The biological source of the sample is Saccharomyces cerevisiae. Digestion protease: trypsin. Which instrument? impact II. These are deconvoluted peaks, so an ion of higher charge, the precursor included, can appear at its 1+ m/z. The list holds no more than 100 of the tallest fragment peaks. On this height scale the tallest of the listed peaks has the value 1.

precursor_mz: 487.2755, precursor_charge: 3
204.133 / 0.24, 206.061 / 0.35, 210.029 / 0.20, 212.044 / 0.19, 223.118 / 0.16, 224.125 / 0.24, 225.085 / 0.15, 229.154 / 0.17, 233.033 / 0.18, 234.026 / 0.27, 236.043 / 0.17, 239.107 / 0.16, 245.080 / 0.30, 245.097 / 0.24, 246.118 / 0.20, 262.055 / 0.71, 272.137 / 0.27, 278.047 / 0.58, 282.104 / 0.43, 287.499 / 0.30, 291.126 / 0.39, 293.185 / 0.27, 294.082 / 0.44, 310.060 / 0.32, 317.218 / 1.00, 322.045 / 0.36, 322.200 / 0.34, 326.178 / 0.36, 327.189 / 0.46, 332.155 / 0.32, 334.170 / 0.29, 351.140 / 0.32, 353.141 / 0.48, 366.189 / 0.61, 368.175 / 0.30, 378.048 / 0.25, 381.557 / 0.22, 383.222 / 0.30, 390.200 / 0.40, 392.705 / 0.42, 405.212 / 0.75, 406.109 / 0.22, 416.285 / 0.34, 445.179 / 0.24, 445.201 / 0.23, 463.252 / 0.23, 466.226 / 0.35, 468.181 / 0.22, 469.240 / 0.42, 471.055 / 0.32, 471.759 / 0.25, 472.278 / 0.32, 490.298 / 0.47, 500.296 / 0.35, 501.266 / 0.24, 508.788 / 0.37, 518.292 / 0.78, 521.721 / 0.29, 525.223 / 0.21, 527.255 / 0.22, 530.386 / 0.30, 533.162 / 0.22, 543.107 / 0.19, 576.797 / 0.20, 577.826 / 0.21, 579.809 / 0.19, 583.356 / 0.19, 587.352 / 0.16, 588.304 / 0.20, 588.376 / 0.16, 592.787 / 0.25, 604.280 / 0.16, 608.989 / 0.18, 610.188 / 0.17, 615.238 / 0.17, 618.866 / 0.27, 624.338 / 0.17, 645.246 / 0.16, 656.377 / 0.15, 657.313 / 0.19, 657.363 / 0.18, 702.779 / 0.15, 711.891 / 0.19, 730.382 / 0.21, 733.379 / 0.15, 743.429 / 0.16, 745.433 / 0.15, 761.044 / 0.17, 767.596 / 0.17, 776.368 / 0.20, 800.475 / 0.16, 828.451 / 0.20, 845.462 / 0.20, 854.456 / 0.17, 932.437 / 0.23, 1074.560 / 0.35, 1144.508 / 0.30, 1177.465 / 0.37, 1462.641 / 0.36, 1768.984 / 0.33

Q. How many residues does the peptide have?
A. It has 13 residues.

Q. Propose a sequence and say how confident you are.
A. KFEIPDSNIVIGK, high, 99%

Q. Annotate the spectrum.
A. y2 at 204.13, y3 at 317.22, b3 at 405.21, y4 at 416.29, y9-NH3^2+ at 463.25, b8^2+ at 466.23, y9^2+ at 471.76, a4 at 490.30, b4-H2O at 500.30, b4-NH3 at 501.27, b4 at 518.29, b12^2+ at 657.36, b6 at 730.38, y8-NH3 at 828.45, y8 at 845.46

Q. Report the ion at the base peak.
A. m/z: 317.218 | Ion: y3 | Description: the last 3 residues (IGK), charge 1+

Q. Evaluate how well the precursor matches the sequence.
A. Theoretical m/z = 487.2767, thus error = -2.4 ppm.